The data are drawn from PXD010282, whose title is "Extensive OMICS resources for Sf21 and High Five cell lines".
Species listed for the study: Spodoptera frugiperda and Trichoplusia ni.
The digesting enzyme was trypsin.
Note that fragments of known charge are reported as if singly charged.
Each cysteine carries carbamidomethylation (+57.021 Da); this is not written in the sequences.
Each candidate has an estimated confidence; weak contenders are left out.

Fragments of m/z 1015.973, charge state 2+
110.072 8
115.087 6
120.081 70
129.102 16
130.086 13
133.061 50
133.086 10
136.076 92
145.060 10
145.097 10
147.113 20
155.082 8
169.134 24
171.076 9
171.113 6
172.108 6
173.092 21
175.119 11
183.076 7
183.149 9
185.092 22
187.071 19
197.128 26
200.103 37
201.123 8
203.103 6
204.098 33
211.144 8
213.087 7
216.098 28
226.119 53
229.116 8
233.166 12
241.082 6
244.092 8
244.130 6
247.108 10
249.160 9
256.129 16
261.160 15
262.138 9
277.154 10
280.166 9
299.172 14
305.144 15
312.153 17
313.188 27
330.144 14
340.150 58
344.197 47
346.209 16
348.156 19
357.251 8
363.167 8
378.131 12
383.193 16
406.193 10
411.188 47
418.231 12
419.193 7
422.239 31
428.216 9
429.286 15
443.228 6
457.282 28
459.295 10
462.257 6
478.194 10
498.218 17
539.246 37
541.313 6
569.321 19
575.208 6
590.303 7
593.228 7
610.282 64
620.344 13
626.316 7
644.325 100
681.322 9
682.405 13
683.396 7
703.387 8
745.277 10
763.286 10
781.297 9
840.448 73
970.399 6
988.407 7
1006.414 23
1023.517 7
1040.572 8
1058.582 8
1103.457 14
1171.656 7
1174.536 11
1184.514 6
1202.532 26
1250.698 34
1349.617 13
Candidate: SGAFDDSTPQPVFIYTTAN (confidence 99%)
Calculated mass: 2029.9269 Da | Intensity explained: 33% | Backbone bonds with an ion: 14 of 18 | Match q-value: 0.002 | Neutral mass: 2029.931 Da | Peptide ends: one end was not made by the enzyme
Ion assignments: 133.061 (y1) | 204.098 (y2) | 305.144 (y3) | 406.193 (y4) | 145.060 (b2) | 216.098 (b3) | 363.167 (b4) | 478.194 (b5) | 593.228 (b6) | 781.297 (b8) | 1006.414 (b10) | 1103.457 (b11) | 1202.532 (b12) | 1349.617 (b13) | 187.071 (y2-NH3) | 575.208 (b6-H2O) | 763.286 (b8-H2O) | 988.407 (b10-H2O) | 1184.514 (b12-H2O) | 1174.536 (a12) | 344.197 (int PVF) | 378.131 (int FDD) | 422.239 (int PQPV) | 457.282 (int PVFI) | 620.344 (int PVFIY) | 120.081 (imm. F) | 136.076 (imm. Y)